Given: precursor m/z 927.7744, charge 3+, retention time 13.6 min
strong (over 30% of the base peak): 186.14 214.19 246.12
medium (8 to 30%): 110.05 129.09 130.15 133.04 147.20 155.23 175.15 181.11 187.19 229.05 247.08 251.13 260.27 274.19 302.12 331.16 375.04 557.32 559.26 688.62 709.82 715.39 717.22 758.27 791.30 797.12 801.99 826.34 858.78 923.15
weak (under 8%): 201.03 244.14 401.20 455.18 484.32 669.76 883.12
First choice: C[Carbamidomethyl]LGSQDYLELANRFPQQAWEEAR
Match probability: 99%
Calculated monoisotopic mass: 2780.2977 Da
Error: +1.3 ppm
Bond coverage: 9 of 22
Neutral mass: 2780.301 Da
Residues whose order the peaks leave open: C1-L2, S4-L8, A11-N12, R13-P15, Q16-E20, E21-A22
Peak labels: 175.15 y1, 375.04 y3, 709.82 y11++, 801.99 y13++, 858.78 y14++, 923.15 y15++, 274.19 b2, 331.16 b3, 883.12 b15++, 229.05 y2-NH3, 401.20 b4-NH3, 133.04 a1, 246.12 y2 or a2

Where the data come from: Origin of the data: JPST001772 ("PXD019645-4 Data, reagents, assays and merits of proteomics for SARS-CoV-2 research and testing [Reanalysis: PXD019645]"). Digestion protease: trypsin. Acquired on Orbitrap Fusion Lumos. Fragments were measured at unit resolution, so match them within 0.5 m/z.